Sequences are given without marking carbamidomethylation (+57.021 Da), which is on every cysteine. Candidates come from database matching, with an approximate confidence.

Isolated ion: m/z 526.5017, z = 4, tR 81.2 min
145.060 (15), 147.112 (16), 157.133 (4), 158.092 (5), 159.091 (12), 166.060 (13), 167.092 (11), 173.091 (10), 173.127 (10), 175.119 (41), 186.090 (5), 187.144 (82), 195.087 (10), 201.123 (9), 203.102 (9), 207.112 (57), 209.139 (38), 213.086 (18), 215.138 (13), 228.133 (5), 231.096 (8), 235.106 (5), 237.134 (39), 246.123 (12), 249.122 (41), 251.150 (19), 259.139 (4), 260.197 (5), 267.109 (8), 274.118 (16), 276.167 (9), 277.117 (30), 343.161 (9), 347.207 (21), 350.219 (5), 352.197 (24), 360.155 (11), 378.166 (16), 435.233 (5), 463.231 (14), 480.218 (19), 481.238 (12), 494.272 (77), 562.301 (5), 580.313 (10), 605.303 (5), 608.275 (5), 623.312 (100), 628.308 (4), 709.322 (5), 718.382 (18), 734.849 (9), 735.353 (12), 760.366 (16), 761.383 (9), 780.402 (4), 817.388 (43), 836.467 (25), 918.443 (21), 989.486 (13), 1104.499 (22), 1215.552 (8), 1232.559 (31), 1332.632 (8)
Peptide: GSFETIHVQDATGHEFATR (confidence 99%)
Theoretical neutral mass: 2101.9817 Da
Bonds covered: 13 of 18
Neutral mass: 2101.978 Da
Marked peaks: 145.060: b2; 158.092: y1-NH3; 175.119: y1; 259.139: y2-NH3; 274.118: b3-H2O; 276.167: y2; 343.161: int(VQD); 347.207: y3; 350.219: int(IHV); 352.197: int(TIH); 360.155: int(FET-H2O); 378.166: int(FET); 480.218: int(HVQD); 481.238: int(ETIH); 494.272: y4; 605.303: y5-H2O; 608.275: y11-NH3²⁺; 623.312: y5; 734.849: y13²⁺; 735.353: y13²⁺ iso1; 760.366: y6; 817.388: y7; 918.443: y8; 989.486: y9; 1104.499: y10; 1215.552: y11-NH3; 1232.559: y11

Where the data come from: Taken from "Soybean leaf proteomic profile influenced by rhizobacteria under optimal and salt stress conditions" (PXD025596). Sample source (organism): Glycine max. The sample: material: leaf; setting: growth chamber, vermiculite; time: 28 days after planting. Digestion protease: trypsin. MS/MS acquired on Q Exactive HF.